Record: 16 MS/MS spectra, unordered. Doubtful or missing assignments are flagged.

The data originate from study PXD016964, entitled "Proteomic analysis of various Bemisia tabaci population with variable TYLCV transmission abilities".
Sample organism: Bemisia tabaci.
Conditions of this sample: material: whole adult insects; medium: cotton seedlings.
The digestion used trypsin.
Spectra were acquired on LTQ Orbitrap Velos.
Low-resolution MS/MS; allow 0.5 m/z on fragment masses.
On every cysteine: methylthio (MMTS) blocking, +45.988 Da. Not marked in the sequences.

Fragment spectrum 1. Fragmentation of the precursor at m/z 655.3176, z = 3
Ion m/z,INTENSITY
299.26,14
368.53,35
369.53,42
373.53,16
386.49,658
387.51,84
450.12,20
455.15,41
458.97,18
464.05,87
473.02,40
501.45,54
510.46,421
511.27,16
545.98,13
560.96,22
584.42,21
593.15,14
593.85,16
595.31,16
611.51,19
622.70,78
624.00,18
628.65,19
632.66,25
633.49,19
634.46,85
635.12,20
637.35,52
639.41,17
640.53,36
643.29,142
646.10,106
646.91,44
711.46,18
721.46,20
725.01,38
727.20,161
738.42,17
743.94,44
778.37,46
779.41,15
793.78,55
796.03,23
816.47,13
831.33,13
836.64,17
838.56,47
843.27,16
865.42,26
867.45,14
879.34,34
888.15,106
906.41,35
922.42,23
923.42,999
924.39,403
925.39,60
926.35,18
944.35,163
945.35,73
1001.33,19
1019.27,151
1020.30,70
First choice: TSVDKPNTTPGSGAYNPEK as its M+1 isotope
Assignment confidence: 99%
Residues whose order the peaks leave open: T1-S2, D4-T8, P10-G11, G13-N16, P17-K19
Labelled peaks: 510.46 is y10 2+; 944.35 is b9; 1019.27 is y10; 888.15 is y17 2+; 464.05 is b9-H2O 2+ or b9-NH3 2+; 945.35 is b9 13C; 1020.30 is y10 13C; 838.56 is y16 2+; 778.37 is y7; 865.42 is y8; 796.03 is b16 2+; 560.96 is y11 2+; 779.41 is y7 13C

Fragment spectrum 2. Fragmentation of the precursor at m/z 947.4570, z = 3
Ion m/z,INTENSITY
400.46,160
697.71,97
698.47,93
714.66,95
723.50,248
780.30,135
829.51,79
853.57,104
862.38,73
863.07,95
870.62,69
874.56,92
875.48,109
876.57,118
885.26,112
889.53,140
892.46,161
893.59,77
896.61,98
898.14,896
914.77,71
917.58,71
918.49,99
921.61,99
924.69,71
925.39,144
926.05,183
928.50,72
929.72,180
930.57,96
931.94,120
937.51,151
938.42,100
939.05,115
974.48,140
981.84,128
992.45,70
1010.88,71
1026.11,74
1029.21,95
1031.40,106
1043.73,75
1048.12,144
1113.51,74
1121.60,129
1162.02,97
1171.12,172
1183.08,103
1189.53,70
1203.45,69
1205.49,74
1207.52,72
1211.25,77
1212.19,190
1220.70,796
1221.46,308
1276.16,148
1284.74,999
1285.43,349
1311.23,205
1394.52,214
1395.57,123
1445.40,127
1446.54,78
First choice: RPSNFGYGFQQYPYELFM(+15.99)VVQPR as its M+1 isotope
Assignment confidence: 85%
Residues whose order the peaks leave open: R1-Y12, P13-Y14, E15-L16, P22-R23
Labelled peaks: 1284.74 is b21 2+; 1220.70 is b20 2+; 723.50 is b12 2+; 1394.52 is y11; 1171.12 is b19 2+; 892.46 is y7; 1048.12 is b17 2+; 974.48 is b16 2+; 1121.60 is b18 2+; 1445.40 is b12; 1395.57 is y11 13C; 853.57 is b14 2+; 697.71 is y11 2+; 1162.02 is b19-H2O 2+; 1446.54 is b12 13C; 893.59 is y7 13C; 862.38 is b8-NH3

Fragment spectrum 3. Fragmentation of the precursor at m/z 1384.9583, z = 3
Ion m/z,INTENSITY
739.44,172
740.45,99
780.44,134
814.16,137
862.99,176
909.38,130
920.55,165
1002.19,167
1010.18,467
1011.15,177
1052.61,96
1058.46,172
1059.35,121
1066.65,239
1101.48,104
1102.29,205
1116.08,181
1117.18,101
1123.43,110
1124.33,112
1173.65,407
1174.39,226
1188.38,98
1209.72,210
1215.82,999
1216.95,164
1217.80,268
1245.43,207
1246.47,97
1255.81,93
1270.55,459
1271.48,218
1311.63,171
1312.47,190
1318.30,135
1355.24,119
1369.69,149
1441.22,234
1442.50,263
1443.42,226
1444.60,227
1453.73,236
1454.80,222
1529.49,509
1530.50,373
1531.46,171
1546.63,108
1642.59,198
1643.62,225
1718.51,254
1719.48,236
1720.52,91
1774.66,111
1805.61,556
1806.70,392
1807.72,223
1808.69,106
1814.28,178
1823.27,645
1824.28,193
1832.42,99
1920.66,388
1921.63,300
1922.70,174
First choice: VCEEPPTKEGEPFNDYHLVDYLSGDFLTEQYEGQR as its M+2 isotope
Assignment confidence: 98%
Residues whose order the peaks leave open: V1-E4, P6-E9, G10-E11, P12-D15, Y16-V19, G24-D25, L27-T28, E29-R35
Labelled peaks: 1215.82 is y31 3+; 1805.61 is y15; 1529.49 is y13; 1270.55 is y10; 1173.65 is b20 2+; 1806.70 is y15 13C; 1920.66 is y16; 1530.50 is y13 13C; 1921.63 is y16 13C; 1442.50 is y12; 1718.51 is b15; 1066.65 is b18 2+ or y18 2+; 1719.48 is b15 13C; 1453.73 is y24 2+; 1441.22 is b25 2+; 1444.60 is y24-H2O 2+; 1443.42 is y12 13C; 1643.62 is y14 13C; 1271.48 is y10 13C; 1245.43 is b11; 1642.59 is y14; 1116.08 is b19 2+; 1311.63 is b22 2+; 909.38 is y7; 1355.24 is b23 2+; 1774.66 is y30 2+; 1123.43 is y9; 1546.63 is y26 2+; 1246.47 is b11 13C

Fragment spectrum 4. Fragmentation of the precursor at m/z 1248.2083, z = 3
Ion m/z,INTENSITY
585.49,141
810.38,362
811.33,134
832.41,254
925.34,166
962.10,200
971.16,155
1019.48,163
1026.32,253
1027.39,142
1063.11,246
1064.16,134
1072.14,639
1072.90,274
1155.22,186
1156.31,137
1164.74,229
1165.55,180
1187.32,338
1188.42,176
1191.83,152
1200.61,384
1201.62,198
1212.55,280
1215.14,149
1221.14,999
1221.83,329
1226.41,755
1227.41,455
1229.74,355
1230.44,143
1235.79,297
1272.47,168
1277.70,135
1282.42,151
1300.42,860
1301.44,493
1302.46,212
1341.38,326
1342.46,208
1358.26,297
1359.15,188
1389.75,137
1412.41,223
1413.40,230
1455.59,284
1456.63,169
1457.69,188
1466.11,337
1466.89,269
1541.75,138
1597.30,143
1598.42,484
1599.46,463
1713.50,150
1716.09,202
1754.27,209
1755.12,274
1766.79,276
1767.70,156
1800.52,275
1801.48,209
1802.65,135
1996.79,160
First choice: HATHNVGDMSHLPNTNTLSDWADAETDFNWESK as its M+2 isotope
Assignment confidence: 50%
Other contenders: HATHNVGDMSHLPNTNTLSDWADAETDFN(+0.98)WESK as its M+1 isotope, 30%; HATHNVGDMSHLPNTN(+0.98)TLSDWADAETDFNWESK as its M+1 isotope, 10%; HATHNVGDMSHLPN(+0.98)TNTLSDWADAETDFNWESK as its M+1 isotope, 5%
Labelled peaks, assuming the first: 1221.14 is y21 2+; 1300.42 is b12; 1226.41 is y10; 1072.14 is b20 2+; 1301.44 is b12 13C; 1598.42 is y13; 1599.46 is y13 13C; 1227.41 is y10 13C; 1200.61 is b22 2+; 810.38 is y6; 1187.32 is b11; 1466.11 is b27 2+; 1341.38 is y11; 1358.26 is b25 2+; 1455.59 is y25 2+; 1766.79 is y31 2+; 1800.52 is y15; 1026.32 is y8; 1413.40 is y12 13C; 1164.74 is b21 2+; 1412.41 is y12; 1754.27 is b31 2+; 1801.48 is y15 13C; 1342.46 is y11 13C; 1716.09 is y30 2+; 1155.22 is y9; 1188.42 is b11 13C; 1272.47 is a12; 925.34 is y7; 971.16 is b18 2+; 1282.42 is b12-H2O; 1713.50 is y14; 1027.39 is y8 13C; 1156.31 is y9 13C; 1389.75 is y24 2+; 1277.70 is y22 2+; 811.33 is y6 13C

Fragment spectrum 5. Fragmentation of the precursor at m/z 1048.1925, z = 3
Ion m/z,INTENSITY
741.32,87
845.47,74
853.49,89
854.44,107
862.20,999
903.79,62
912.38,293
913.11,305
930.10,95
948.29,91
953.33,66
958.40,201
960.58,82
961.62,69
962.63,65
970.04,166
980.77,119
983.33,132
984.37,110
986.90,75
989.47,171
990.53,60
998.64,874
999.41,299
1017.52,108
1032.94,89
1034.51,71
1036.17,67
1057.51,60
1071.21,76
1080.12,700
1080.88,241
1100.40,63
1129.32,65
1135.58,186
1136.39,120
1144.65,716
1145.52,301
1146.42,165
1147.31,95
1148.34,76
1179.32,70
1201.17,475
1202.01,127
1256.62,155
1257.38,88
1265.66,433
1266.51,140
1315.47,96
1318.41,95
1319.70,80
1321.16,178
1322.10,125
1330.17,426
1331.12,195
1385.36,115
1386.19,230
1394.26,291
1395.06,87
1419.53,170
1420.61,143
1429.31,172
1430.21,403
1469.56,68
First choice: LAVAQEEIEYGDTPGNFHLVIINDNLEK as its M+1 isotope
Assignment confidence: 80%
Other contenders: LAVAQ(+0.98)EEIEYGDTPGNFHLVIINDNLEK, 10%
Labelled peaks, assuming the first: 862.20 is y15 2+; 998.64 is y18 2+; 1144.65 is y20 2+; 1080.12 is y19 2+; 1201.17 is y21 2+; 1265.66 is y22 2+; 1330.17 is y23 2+; 912.38 is y16 2+; 1394.26 is y24 2+; 958.40 is y8; 1419.53 is b13; 970.04 is y17 2+; 1420.61 is b13 13C; 983.33 is b9; 854.44 is b8; 1318.41 is b12; 741.32 is b7; 845.47 is y7; 1129.32 is b10-NH3; 1057.51 is y9

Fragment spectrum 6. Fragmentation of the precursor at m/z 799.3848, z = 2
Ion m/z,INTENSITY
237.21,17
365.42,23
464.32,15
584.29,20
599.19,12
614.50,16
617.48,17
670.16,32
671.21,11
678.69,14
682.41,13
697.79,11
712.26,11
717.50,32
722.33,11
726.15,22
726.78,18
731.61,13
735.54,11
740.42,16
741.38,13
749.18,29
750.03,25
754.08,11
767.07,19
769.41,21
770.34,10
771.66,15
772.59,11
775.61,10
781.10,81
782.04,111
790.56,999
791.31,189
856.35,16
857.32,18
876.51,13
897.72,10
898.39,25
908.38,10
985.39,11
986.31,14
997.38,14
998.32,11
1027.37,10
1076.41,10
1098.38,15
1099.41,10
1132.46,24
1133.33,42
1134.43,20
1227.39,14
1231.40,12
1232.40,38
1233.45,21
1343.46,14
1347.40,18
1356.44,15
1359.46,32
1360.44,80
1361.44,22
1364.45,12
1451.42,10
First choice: VHQVFESVASSYDK as its M+2 isotope
Assignment confidence: 85%
Residues whose order the peaks leave open: Q3-V4, F5-S7, A9-K14
Labelled peaks: 1359.46 is y12; 670.16 is y6; 749.18 is y13 2+; 898.39 is a8; 1132.46 is y10; 769.41 is y7; 671.21 is y6 13C; 770.34 is y7 13C

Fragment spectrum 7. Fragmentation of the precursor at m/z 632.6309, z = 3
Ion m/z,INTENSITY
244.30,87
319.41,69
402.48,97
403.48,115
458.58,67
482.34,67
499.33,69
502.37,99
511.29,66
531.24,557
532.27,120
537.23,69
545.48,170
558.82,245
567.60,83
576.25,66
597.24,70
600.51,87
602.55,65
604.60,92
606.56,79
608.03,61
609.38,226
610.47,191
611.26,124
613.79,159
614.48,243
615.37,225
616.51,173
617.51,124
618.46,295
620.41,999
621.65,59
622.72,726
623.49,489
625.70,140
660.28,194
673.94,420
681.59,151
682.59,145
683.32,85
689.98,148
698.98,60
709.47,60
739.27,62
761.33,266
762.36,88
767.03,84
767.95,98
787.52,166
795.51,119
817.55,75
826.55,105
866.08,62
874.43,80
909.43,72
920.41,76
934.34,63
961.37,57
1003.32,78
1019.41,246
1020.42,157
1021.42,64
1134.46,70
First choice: QGDVVQGSYSLTEPDGSR as its M+1 isotope
Assignment confidence: 90%
Residues whose order the peaks leave open: Q1-V5, Q6-G7, S8-Y9, P14-G16, S17-R18
Labelled peaks: 531.24 is y5; 673.94 is b13-H2O 2+; 618.46 is b12 2+; 761.33 is y7; 558.82 is b11-H2O 2+; 609.38 is b6-H2O or b12-H2O 2+; 660.28 is y6; 689.98 is y13-H2O 2+; 532.27 is y5 13C; 502.37 is b10-H2O 2+; 762.36 is y7 13C; 874.43 is y8; 606.56 is y11 2+; 817.55 is b16 2+; 597.24 is y11-H2O 2+; 1134.46 is b11; 499.33 is b5; 482.34 is b5-NH3; 511.29 is b10 2+; 934.34 is b9; 698.98 is y13 2+; 961.37 is y9

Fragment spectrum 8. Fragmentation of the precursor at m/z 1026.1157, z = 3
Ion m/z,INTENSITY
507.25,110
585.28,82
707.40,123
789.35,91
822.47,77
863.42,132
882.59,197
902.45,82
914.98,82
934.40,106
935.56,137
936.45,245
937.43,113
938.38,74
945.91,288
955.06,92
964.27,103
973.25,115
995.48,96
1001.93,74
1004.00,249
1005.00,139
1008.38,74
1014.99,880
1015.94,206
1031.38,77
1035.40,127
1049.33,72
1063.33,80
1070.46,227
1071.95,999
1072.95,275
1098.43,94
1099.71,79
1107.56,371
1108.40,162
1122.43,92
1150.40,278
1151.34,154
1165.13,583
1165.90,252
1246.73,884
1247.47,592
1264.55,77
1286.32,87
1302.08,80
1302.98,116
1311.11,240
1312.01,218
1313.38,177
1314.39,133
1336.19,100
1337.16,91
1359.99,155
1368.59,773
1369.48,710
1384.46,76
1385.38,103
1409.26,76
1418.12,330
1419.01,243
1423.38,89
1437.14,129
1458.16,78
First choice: none found

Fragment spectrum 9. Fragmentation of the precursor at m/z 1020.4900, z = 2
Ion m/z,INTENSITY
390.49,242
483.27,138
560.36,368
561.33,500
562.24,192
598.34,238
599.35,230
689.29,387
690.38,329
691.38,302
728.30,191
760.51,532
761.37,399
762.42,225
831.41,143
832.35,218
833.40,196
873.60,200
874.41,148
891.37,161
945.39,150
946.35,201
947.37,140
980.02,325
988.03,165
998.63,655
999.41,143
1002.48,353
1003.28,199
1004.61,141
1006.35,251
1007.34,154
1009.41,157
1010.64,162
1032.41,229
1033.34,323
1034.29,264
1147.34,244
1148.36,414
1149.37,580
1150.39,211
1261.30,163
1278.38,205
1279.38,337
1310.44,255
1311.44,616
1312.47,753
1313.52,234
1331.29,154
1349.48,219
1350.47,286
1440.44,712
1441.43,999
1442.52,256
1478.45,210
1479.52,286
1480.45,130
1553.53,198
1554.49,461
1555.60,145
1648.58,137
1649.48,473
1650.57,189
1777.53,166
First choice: AGQ(+0.98)DLIEYDSNAAEGLQSR as its M+2 isotope
Assignment confidence: 70%
Other contenders: AGQDLIEYDSN(+0.98)AAEGLQSR as its M+2 isotope, 20%
Labelled peaks, assuming the first: 760.51 is y7; 689.29 is y6; 560.36 is y5; 1310.44 is y12; 1006.35 is b9; 1147.34 is y11; 1032.41 is y10; 1349.48 is b13; 1478.45 is b14; 1278.38 is b12; 728.30 is b7; 1010.64 is prec-H2O 2+; 891.37 is b8; 1007.34 is b9 13C; 945.39 is y9; 831.41 is y8; 1648.58 is b16

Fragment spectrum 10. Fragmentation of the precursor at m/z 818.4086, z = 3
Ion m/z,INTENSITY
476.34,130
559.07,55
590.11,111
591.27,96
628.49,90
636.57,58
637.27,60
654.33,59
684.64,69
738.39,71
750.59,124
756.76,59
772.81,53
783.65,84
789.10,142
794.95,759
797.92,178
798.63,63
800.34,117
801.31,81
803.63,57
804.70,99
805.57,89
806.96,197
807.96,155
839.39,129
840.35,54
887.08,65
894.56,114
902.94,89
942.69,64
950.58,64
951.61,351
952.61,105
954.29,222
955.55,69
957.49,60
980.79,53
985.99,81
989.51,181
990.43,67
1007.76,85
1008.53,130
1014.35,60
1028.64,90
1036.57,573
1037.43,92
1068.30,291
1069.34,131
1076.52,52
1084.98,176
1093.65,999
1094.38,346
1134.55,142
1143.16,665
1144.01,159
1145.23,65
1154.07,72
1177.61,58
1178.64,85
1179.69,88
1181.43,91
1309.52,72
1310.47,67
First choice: APVNGLNTELLGALNDTFDSLEK plus a sodium ion in place of a proton (+21.982 Da), site not determined
Assignment confidence: 90%
Labelled peaks: 1093.65 is y20 2+; 1143.16 is y21 2+; 1036.57 is y19 2+; 951.61 is y17 2+; 1068.30 is y9; 954.29 is y8; 989.51 is b19 2+; 1069.34 is y9 13C; 476.34 is y4; 839.39 is y7; 750.59 is b15 2+; 894.56 is y16 2+; 1181.43 is y10; 1007.76 is y18 2+; 1154.07 is b22 2+; 1309.52 is y12; 738.39 is y6; 1310.47 is y12 13C; 1014.35 is b10-NH3; 840.35 is y7 13C

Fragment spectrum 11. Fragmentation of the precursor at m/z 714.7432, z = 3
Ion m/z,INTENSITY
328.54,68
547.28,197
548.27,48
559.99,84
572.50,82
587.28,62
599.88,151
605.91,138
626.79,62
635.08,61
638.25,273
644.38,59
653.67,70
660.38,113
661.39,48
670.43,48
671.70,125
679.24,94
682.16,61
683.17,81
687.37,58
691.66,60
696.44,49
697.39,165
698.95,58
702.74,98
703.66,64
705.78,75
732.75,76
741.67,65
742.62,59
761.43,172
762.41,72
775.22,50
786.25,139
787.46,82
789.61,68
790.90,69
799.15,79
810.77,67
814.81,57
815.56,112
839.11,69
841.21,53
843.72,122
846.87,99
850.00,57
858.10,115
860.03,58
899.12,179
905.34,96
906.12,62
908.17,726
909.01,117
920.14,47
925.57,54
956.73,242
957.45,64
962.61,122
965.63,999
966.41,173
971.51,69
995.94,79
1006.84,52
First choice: VIDPFTIKPIDAATIITN(+0.98)AK
Assignment confidence: 60%
Labelled peaks: 965.63 is y18 2+; 908.17 is y17 2+; 956.73 is y18-H2O 2+; 547.28 is y5; 899.12 is y17-H2O 2+; 761.43 is y7; 786.25 is y15 2+ or b7; 605.91 is y17 3+ or y12-H2O 2+; 660.38 is y6; 905.34 is b17 2+; 679.24 is y13 2+; 762.41 is y7 13C; 548.27 is y5 13C; 661.39 is y6 13C

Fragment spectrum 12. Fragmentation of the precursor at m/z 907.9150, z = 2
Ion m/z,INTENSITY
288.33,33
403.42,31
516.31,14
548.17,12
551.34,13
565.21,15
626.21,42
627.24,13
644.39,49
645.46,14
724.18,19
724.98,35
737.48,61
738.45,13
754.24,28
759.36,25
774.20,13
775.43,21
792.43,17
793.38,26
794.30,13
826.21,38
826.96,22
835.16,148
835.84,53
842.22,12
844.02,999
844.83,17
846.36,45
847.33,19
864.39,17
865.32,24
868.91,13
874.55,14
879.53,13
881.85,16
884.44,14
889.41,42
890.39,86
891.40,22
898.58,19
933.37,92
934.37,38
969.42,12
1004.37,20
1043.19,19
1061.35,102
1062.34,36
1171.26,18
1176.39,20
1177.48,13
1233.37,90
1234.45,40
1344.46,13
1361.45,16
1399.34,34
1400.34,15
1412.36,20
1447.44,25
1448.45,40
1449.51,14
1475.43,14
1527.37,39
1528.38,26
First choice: GAPNNQGN(+0.98)GASSDQIDLR
Assignment confidence: 98%
Residues whose order the peaks leave open: G1-A2, P3-Q6, Q14-I15, L17-R18
Labelled peaks: 844.02 is y16 2+; 835.16 is y16-H2O 2+; 1061.35 is y10; 933.37 is y8; 1233.37 is y12; 644.39 is y5; 846.36 is y7; 626.21 is y5-H2O; 1234.45 is y12 13C; 1527.37 is b16; 934.37 is y8 13C; 1062.34 is y10 13C; 288.33 is y2; 754.24 is b8; 793.38 is b9-H2O; 1528.38 is b16 13C; 759.36 is y6; 865.32 is b10-NH3; 1412.36 is b15; 1176.39 is y11; 1004.37 is y9; 847.33 is y7 13C; 645.46 is y5 13C; 1177.48 is y11 13C

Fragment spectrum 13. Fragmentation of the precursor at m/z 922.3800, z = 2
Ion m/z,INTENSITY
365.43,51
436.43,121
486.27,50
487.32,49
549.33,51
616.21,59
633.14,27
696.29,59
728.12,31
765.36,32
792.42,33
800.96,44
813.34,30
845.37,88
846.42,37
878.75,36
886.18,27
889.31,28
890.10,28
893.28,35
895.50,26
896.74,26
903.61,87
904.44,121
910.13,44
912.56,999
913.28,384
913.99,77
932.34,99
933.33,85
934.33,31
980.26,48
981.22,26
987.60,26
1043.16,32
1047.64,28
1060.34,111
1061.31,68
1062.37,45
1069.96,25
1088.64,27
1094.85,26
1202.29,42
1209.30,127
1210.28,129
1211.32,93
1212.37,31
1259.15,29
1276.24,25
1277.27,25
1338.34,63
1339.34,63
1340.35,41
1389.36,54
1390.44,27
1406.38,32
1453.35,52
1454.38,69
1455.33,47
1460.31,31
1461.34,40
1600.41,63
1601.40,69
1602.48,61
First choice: QLFDECQSCFIAMSK as its M+2 isotope
Assignment confidence: 95%
Residues whose order the peaks leave open: Q1-L2, A12-K15
Labelled peaks: 912.56 is prec-H2O 2+; 913.28 is prec-NH3 2+; 1209.30 is y10; 436.43 is y4; 1060.34 is y9; 932.34 is y8; 845.37 is y7; 1601.40 is y13 13C; 1061.31 is y9 13C; 1339.34 is y11 13C; 1338.34 is y11; 1600.41 is y13; 616.21 is b5-NH3; 696.29 is y6; 1389.36 is b11-NH3; 1453.35 is y12; 549.33 is y5; 486.27 is b4-H2O; 980.26 is b8-NH3; 910.13 is b7; 846.42 is y7 13C; 893.28 is b7-NH3; 765.36 is b6-NH3; 1406.38 is b11; 1460.31 is b12-NH3; 1390.44 is b11-NH3 13C; 633.14 is b5; 981.22 is b8-NH3 13C; 1277.27 is b10-NH3 13C; 1276.24 is b10-NH3

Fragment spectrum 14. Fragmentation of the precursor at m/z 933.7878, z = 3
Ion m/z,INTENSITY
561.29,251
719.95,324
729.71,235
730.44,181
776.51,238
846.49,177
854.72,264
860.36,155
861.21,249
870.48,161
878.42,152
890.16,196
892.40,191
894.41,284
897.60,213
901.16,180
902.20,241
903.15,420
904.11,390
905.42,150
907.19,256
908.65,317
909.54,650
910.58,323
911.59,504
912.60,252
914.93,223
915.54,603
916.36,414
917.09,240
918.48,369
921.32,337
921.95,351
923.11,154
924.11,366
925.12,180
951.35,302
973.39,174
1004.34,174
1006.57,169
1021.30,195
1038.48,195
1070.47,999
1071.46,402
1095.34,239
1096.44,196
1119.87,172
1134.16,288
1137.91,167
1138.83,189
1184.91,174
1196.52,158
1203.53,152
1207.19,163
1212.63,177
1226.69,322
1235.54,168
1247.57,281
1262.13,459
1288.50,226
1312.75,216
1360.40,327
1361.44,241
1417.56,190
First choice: SLQSEDFDVLIIGGGATGSGCALDAVTR as its M+1 isotope
Assignment confidence: 99%
Residues whose order the peaks leave open: S1-Q3, S4-D6, F7-V9, G14-A16, C21-L23, D24-A25
Labelled peaks: 1070.47 is y22 2+; 915.54 is b19-H2O 2+; 1262.13 is b26 2+; 924.11 is b19 2+; 1360.40 is b12; 719.95 is y16 2+; 951.35 is y9; 894.41 is y8; 1247.57 is b11; 561.29 is y5; 1361.44 is b12 13C; 1095.34 is y11; 776.51 is y17 2+; 1312.75 is b27 2+; 1096.44 is y11 13C; 1038.48 is y10; 1021.30 is b9; 1417.56 is b13; 1212.63 is b25 2+; 1004.34 is b9-NH3; 1235.54 is y25 2+; 1196.52 is y12; 1203.53 is b25-H2O 2+

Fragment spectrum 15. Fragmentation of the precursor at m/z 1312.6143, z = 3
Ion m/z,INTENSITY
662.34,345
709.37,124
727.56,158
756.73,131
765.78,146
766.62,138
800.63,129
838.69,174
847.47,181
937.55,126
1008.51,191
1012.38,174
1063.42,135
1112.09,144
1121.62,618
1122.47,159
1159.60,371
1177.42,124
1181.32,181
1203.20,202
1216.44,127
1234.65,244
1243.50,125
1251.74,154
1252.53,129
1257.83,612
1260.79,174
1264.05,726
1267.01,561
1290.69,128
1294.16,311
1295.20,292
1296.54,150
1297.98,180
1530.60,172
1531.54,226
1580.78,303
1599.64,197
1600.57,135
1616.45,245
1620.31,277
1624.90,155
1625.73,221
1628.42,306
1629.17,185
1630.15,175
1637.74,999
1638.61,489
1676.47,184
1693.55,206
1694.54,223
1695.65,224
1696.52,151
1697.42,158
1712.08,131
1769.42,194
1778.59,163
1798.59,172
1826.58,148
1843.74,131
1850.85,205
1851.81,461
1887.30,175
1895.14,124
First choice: HPYSSDRDVMSAALYPTVTEDYLNFREDFGPVDK as its M+1 isotope
Assignment confidence: 90%
Residues whose order the peaks leave open: S4-D6, R7-A13, P16-T19, E20-D21, Y22-D28, F29-D33
Labelled peaks: 1637.74 is b28 2+; 1121.62 is y19 2+; 1267.01 is y33 3+; 662.34 is y6; 1628.42 is b28-H2O 2+; 1694.54 is b15 13C; 1693.55 is b15; 1850.85 is y32 2+; 1203.20 is y20 2+; 1599.64 is y13; 1769.42 is y31 2+; 847.47 is b15 2+; 1530.60 is b14; 1624.90 is y28 2+; 765.78 is b14 2+; 1600.57 is y13 13C; 1843.74 is y15; 937.55 is b17-H2O 2+; 1895.14 is b33 2+; 709.37 is b13 2+

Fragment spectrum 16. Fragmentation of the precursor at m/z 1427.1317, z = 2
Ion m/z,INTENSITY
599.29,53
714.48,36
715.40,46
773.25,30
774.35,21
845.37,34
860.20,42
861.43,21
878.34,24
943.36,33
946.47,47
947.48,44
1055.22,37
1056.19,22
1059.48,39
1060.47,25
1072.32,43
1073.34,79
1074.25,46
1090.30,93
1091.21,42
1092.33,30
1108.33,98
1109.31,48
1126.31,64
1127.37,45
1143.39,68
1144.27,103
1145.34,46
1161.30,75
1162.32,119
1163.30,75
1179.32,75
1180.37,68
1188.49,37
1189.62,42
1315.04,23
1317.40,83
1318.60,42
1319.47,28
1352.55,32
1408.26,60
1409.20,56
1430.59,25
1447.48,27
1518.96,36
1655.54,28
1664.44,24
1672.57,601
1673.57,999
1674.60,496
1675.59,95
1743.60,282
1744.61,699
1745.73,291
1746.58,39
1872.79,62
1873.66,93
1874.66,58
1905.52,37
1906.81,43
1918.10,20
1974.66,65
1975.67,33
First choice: NTESTEESTEAPEEEELTMDIEIPK as its M+2 isotope
Assignment confidence: 80%
Other contenders: N(+0.98)TESTEESTEAPEEEELTMDIEIPK as its M+1 isotope, 15%
Labelled peaks, assuming the first: 1672.57 is y14; 1743.60 is y15; 1162.32 is b11-NH3; 1108.33 is b10; 1090.30 is b10-H2O; 1317.40 is y11; 1161.30 is b11-H2O; 1163.30 is b11-NH3 13C; 1179.32 is b11; 1180.37 is b11 13C; 1872.79 is y16; 599.29 is y5; 1109.31 is b10 13C; 946.47 is y8; 860.20 is b8-H2O; 1059.48 is y9; 1188.49 is y10; 1905.52 is b17; 845.37 is y7; 773.25 is b7-H2O; 1655.54 is y14-NH3; 1060.47 is y9 13C; 878.34 is b8